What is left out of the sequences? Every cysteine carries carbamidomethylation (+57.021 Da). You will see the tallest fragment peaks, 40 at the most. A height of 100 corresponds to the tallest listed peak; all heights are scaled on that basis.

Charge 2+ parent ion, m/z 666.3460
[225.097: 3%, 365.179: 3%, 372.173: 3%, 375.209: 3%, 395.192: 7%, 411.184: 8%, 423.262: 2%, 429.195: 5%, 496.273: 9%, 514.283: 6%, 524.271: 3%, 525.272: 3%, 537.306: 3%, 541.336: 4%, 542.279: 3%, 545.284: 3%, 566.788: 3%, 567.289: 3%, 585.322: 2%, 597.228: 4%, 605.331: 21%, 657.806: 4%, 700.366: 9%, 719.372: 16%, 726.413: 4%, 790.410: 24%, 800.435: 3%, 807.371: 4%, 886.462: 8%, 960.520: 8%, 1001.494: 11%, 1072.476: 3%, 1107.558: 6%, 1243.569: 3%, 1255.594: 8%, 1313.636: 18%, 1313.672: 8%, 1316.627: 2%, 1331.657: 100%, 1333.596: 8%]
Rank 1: ELEGIANPIM(+15.99)TK (0.99)
Modified residues: oxidation on M10
Molecular formula: C57H98N14O20S
Calculated mass: 1330.6803 Da
Error: -2.1 ppm
Protein: Heat shock protein SSA3 (SSA3, P09435)
Position in protein: 596-607
Protein's organism: Saccharomyces cerevisiae
Observed mass: 1330.677 Da
Order not fixed by the main ion series: E1-L2, P8-I9, M10-K12
Annotation:
* 395.192 = y3
* 605.331 = y5
* 719.372 = y6
* 790.410 = y7
* 960.520 = y9
* 545.284 = y10++
* 372.173 = b3
* 429.195 = b4
* 542.279 = b5
* 541.336 = y5-CH4SO
* 726.413 = y7-CH4SO
* 886.462 = y8-NH3
* 411.184 = b4-H2O
* 524.271 = b5-H2O
* 514.283 = a5

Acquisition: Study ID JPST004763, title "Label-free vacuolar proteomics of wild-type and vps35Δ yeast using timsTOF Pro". Origin (species): Saccharomyces cerevisiae. Sample details: strain: BY4741; material: isolated vacuoles; genotype: wild type; time: stationary phase. The proteins had been digested by trypsin. Acquired on timsTOF Pro.